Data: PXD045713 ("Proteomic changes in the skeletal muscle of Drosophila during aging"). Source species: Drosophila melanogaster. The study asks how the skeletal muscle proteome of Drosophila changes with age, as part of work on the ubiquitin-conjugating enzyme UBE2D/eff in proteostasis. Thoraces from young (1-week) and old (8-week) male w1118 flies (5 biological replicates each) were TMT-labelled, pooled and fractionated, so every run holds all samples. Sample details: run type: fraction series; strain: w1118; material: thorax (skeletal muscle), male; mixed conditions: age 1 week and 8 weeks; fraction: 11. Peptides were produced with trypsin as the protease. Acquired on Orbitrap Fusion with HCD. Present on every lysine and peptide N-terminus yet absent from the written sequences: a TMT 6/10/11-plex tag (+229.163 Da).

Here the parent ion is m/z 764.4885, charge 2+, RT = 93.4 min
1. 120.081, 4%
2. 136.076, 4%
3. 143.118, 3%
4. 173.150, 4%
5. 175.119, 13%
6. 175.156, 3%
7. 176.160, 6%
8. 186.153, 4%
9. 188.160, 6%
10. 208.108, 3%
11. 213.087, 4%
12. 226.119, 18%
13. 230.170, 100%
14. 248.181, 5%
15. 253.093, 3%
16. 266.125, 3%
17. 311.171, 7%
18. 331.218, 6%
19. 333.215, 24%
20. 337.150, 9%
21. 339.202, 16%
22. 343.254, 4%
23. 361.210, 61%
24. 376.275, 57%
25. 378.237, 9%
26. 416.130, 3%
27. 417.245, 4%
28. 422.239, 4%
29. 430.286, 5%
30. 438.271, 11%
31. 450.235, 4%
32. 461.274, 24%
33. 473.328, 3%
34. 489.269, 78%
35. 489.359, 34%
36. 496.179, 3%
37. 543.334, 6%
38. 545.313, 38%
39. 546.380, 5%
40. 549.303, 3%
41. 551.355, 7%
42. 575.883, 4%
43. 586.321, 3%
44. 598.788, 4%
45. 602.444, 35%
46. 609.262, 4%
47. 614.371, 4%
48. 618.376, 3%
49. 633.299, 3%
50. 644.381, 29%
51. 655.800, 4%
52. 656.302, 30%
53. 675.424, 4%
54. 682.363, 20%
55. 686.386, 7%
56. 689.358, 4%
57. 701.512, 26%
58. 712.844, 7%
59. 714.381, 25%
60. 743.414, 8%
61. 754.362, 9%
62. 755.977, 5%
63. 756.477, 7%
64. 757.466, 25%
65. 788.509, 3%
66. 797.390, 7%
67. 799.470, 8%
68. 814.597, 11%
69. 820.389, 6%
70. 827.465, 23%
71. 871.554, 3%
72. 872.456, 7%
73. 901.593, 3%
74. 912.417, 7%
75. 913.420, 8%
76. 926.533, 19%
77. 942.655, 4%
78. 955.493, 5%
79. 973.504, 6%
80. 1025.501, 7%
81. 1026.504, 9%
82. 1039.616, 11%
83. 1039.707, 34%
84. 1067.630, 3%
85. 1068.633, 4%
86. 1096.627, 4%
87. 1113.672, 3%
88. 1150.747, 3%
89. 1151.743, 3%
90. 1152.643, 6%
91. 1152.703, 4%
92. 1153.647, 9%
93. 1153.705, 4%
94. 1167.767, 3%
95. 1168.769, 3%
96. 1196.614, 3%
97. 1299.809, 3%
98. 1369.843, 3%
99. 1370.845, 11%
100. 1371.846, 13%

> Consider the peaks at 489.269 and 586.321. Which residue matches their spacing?
Peak-to-peak difference 97.052; matches proline (P), residue mass 97.053.

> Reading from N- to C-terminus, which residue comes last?
Lysine [K].

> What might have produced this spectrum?
MQPQIVLLK - 0.99

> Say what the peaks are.
226.119  internal QP
230.170  whole tag
333.215  a1
339.202  internal PQI
361.210  b1
376.275  y1
438.271  internal PQIV
461.274  a2
489.269  b2
489.359  y2
551.355  internal PQIVL
586.321  b3
602.444  y3
686.386  a4
701.512  y4
714.381  b4
755.977  precursor-17^2+
756.477  precursor-17^2+ M+1
799.470  a5
814.597  y5
827.465  b5
926.533  b6
942.655  y6
1039.616  b7
1039.707  y7
1150.747  y8-17
1151.743  y8-17 M+1
1152.703  b8
1153.705  b8 M+1
1167.767  y8
1168.769  y8 M+1

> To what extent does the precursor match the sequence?
The mass error is 0.0 ppm, as the calculated m/z is 764.4885.

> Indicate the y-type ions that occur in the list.
y1, y2, y3, y4, y5, y6, y7 and y8.

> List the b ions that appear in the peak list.
b1, b2, b3, b4, b5, b6, b7 and b8.